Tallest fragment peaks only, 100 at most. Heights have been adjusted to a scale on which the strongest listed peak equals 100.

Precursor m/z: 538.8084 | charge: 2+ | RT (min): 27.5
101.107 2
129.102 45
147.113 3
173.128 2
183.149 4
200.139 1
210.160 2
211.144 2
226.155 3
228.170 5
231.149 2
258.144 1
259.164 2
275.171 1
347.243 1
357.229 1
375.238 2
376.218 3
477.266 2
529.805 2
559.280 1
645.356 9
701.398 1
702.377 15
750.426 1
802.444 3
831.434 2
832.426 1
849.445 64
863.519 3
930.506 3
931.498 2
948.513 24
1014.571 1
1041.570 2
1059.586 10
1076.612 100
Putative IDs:
#1 KVFGPATTQK	confident
Mods: none
Mass error: -0.3 ppm
Intensity explained: 90%
Protein match: Kinesin-like protein KIF20B (KIF20B, Q96Q89)
Location: 117-126
Taxon: Homo sapiens
Observed mass: 1075.602 Da
Stretches of unproven order: P5-A6
Assigned peaks:
ion	m/z
y1 +K	147.113
y2 +Q	275.171
y3 +T	376.218
y4 +T	477.266
y6 +PA	645.356
y7 +G	702.377
y8 +F	849.445
y9 +V	948.513
b2 +KV	228.170
b3 +F	375.238
b7	701.398
b8 +T	802.444
b9 +Q	930.506
y1-H2O	129.102
y2-NH3	258.144
y8-H2O	831.434
y8-NH3	832.426
b2-H2O	210.160
b2-NH3	211.144
b3-H2O	357.229
a1	101.107
a3	347.243
precursor-H2O 2+	529.805
precursor	1076.612

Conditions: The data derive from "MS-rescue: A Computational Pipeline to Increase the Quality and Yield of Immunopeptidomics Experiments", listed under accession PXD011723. Species: Homo sapiens. Digestion: none; peptides measured without protease treatment. The mass spectrometer was Orbitrap Fusion Lumos.